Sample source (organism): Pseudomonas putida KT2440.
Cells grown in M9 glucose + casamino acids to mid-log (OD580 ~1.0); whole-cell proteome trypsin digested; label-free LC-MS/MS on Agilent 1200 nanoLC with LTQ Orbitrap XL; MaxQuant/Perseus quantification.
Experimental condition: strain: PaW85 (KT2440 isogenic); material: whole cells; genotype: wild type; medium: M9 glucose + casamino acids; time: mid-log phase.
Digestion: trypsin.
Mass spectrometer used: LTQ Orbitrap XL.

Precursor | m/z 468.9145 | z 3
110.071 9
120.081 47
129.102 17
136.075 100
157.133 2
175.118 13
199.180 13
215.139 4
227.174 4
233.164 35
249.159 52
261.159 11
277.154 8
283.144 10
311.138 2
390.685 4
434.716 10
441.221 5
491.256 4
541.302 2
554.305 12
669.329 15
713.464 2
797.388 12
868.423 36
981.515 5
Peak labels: y1 at 175.12, y3 at 441.22, y4 at 554.31, y5 at 669.33, y6 at 797.39, y7 at 868.42, y7^2 at 434.72, y8 at 981.52, y8^2 at 491.26, b2 at 277.15, y6-NH3^2 at 390.69, a2 at 249.16, int FL-CO at 233.16, int FL at 261.16, int YF-CO at 283.14, int YF at 311.14, imm H at 110.07, imm F at 120.08, imm Y at 136.08
Proposed sequence: LYFLAQDIHER
Assignment confidence: 99%
Chemical formula: C65H97N17O18
Precursor error: +1.4 ppm
Intensity explained: 90%
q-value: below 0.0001
From protein: Uncharacterized protein (PP_4954, Q88D73)
Protein positions: 248-258
Organism: Pseudomonas putida